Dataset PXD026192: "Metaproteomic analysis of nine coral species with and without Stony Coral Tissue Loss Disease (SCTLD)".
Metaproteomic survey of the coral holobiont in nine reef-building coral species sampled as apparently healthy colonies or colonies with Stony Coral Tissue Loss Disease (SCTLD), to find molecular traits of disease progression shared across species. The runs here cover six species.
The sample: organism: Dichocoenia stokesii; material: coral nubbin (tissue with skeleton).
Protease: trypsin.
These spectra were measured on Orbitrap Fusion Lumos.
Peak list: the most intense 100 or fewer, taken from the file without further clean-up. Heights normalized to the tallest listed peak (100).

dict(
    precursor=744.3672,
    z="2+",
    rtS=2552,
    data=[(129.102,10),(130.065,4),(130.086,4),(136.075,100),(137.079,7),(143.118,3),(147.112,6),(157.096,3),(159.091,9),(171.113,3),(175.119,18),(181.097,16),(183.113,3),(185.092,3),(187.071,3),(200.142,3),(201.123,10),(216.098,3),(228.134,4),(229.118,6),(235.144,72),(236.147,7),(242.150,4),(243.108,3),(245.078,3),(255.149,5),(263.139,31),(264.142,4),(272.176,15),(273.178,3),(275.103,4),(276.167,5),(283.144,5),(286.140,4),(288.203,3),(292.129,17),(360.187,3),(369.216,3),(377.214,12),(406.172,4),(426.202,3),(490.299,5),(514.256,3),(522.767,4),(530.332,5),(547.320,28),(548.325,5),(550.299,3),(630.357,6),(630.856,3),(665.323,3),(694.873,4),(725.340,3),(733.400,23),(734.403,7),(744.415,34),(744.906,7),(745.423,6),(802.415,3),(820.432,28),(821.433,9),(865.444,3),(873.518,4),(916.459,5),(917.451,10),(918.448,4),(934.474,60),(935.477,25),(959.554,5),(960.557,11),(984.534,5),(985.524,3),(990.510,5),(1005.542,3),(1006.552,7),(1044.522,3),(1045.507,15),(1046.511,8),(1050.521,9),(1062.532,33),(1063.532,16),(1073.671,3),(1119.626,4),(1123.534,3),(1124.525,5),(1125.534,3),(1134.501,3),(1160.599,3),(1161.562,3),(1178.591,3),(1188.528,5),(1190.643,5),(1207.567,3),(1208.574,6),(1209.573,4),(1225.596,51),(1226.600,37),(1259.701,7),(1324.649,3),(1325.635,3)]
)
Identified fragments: 136.075 = Imm-Y; 137.079 = Imm-Y 13C; 143.118 = GL-CO internal; 159.091 = Imm-W; 171.113 = GL internal; 175.119 = y1+; 235.144 = a2+; 236.147 = a2+ 13C; 243.108 = QN internal; 263.139 = b2+; 264.142 = b2+ 13C; 276.167 = y2+; 292.129 = YQ internal; 360.187 = y3-NH3+; 377.214 = y3+; 406.172 = YQN internal; 426.202 = b3+; 490.299 = y4+; 522.767 = y9-H2O++; 547.320 = y5+; 548.325 = y5+ 13C; 733.400 = y6+; 734.403 = y6+ 13C; 802.415 = y7-H2O+; 820.432 = y7+; 821.433 = y7+ 13C; 916.459 = y8-H2O+; 917.451 = y8-NH3+; 918.448 = y8-NH3+ 13C; 934.474 = y8+; 935.477 = y8+ 13C; 1044.522 = y9-H2O+; 1045.507 = y9-NH3+; 1046.511 = y9-NH3+ 13C; 1062.532 = y9+; 1063.532 = y9+ 13C; 1208.574 = y10-NH3+; 1209.573 = y10-NH3+ 13C; 1225.596 = y10+; 1226.600 = y10+ 13C
ID: YVYQNSWGLTTR
Est. probability: 98%
PTMs: none | Monoisotopic mass: 1486.7205 Da | Mass error: -0.4 ppm | Bonds covered: 10 of 11 | Measured neutral mass: 1486.720 Da | Order not fixed by the main ion series: Y1-V2